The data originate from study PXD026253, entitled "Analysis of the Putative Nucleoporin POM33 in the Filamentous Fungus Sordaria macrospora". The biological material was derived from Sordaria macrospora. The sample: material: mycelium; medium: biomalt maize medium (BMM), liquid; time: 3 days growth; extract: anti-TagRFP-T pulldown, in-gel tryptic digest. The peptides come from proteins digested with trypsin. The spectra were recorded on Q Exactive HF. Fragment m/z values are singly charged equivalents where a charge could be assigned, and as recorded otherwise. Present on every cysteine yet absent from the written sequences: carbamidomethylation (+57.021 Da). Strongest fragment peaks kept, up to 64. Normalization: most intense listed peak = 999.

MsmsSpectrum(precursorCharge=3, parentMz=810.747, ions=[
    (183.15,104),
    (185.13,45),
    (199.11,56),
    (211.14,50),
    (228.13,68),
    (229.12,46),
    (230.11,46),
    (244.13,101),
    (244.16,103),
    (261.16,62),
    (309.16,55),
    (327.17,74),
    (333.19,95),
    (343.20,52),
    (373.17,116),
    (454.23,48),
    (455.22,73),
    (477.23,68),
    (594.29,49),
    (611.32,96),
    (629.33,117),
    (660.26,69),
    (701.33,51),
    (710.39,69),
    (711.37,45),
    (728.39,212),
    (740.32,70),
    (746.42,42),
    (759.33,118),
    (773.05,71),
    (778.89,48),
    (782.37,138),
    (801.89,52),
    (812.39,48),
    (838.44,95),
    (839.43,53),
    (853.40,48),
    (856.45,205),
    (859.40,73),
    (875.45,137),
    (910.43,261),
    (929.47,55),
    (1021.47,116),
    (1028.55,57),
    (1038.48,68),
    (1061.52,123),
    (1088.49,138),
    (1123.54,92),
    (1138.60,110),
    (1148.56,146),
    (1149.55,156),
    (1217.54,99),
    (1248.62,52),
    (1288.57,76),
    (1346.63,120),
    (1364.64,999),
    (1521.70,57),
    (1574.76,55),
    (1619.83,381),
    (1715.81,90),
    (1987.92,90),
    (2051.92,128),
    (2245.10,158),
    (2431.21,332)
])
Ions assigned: 183.15 PL-CO internal, 199.11 PT internal, 211.14 PL internal, 228.13 VQ internal, 230.11 b2, 244.13 y2-NH3, 261.16 y2, 309.16 PTQ-H2O internal, 327.17 PTQ internal, 343.20 b3, 373.17 y3-NH3, 454.23 b4-NH3, 455.22 PTQQ internal, 477.23 y4, 611.32 b6-H2O, 629.33 b6, 710.39 b7-H2O, 711.37 b7-NH3, 728.39 b7, 778.89 y15-H2O²⁺, 782.37 y7, 838.44 b8-H2O, 839.43 b8-NH3, 853.40 y8, 856.45 b8, 910.43 y9, 1021.47 y10-NH3, 1038.48 y10, 1148.56 y11-H2O, 1346.63 y13-H2O, 1364.64 y13, 1574.76 y15
Peptide: QTIQSAVQPLPTQQGAGTFSENK, very high
Modified residues: none; Elemental formula: C104H168N30O37; Matched intensity: 54%; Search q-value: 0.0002; Species: Sordaria macrospora; Measured neutral mass: 2429.219 Da